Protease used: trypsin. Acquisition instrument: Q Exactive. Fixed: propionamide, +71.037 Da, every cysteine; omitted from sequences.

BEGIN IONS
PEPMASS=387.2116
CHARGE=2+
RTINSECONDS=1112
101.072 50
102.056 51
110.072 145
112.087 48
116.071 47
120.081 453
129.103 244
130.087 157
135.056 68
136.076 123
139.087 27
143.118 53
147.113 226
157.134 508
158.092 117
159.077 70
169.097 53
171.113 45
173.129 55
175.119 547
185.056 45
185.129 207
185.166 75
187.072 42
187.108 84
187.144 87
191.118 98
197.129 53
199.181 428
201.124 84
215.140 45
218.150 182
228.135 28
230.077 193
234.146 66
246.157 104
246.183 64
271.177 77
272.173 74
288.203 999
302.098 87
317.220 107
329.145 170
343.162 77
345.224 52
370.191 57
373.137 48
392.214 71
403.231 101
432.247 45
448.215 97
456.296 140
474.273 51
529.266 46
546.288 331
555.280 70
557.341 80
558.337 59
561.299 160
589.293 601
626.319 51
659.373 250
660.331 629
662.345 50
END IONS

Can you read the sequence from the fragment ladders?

Given a precursor m/z of 387.2116 and a charge of 2+, the neutral mass equals 772.409 Da.

Reading from the C-terminal end, the y series starts at water plus a proton (19.018):
y1 175.119: +156.101 = R
y2 288.203: +113.084 = L/I
y3 403.231: +115.028 = D
y 589.293: +186.062 = maybe W, or A + D, or E + G; order not shown
y 660.331: +71.038 = A
From the last y ion to the whole peptide (MH+): 113.08 = L/I

That gives LA{186.062}DLR; these steps do not settle the rest. Mass does not tell L from I, so L stands for either.

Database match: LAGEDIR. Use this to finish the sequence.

The gap of 186.062 is GE, calculated 186.064.
Total: 772.408 Da calculated, 772.409 Da from the precursor.

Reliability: firm
Fragment annotation: 102.056 is Imm-E, 112.087 is Imm-R-NH3, 157.134 is a_2, 158.092 is y_1-NH3, 175.119 is y_1, 185.129 is b_2, 271.177 is y_2-NH3, 288.203 is y_2, 302.098 is internal GED, 373.137 is internal AGED, 403.231 is y_3, 589.293 is y_5, 660.331 is y_6